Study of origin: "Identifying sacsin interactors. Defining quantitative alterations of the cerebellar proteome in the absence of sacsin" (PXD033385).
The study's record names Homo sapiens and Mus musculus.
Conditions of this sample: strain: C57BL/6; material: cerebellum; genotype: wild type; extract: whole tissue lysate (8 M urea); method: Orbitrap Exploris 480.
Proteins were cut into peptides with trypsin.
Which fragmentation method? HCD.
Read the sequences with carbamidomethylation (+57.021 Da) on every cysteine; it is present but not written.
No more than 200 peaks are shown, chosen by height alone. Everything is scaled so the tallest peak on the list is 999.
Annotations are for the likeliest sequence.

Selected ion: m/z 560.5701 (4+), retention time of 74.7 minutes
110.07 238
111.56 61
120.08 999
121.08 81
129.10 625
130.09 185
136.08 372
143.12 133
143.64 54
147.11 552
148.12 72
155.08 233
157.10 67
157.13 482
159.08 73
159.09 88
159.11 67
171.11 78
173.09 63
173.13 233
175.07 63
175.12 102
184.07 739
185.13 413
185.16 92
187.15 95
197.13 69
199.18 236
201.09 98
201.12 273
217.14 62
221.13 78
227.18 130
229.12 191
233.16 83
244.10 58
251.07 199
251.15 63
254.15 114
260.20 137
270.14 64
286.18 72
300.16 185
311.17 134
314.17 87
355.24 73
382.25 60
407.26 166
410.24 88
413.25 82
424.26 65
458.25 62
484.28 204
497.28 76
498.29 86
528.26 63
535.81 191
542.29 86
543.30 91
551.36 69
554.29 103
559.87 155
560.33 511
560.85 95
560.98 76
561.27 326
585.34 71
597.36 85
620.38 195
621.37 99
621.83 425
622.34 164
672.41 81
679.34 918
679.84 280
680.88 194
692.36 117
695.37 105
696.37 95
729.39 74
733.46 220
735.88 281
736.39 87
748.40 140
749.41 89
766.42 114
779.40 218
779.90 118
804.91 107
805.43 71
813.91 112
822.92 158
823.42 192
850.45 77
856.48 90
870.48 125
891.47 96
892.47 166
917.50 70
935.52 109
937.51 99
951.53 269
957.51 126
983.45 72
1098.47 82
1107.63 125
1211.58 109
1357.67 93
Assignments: y1 = 147.11, y2 = 260.20, y3 = 407.26, y5 = 620.38, y6 = 733.46, y8 = 951.53, y10 = 1107.63, y13 2+ = 680.88, b2 = 185.13, b3 = 286.18, b6 = 695.37, b7 = 766.42, y1-H2O = 129.10, y1-NH3 = 130.09, b7-H2O = 748.40, a2 = 157.13, int. PGV = 254.15, int. PGVG = 311.17, int. PGVGV = 410.24, immonium F = 120.08, immonium Y = 136.08, immonium F isotope = 121.08, y1 isotope = 148.12, y5 isotope = 621.37, b6 isotope = 696.37, b7-H2O isotope = 749.41
Likeliest peptide: ALTYFVALPGVGVSMLNVFLK
Confidence in the match: high
Also possible: nothing close
Elemental formula: C108H171N23O26S
Calculated mass: 2238.2486 Da
Precursor mass error: +1.2 ppm
Bonds covered: 12 of 20
Protein: Cytochrome c oxidase subunit 6A1, mitochondrial (Cox6a1, P43024)
Taxon: Mus musculus
Order not shown by the fragments: A1-L2, Y4-V6, P9-V11, G12-V13, S14-M15, N17-V18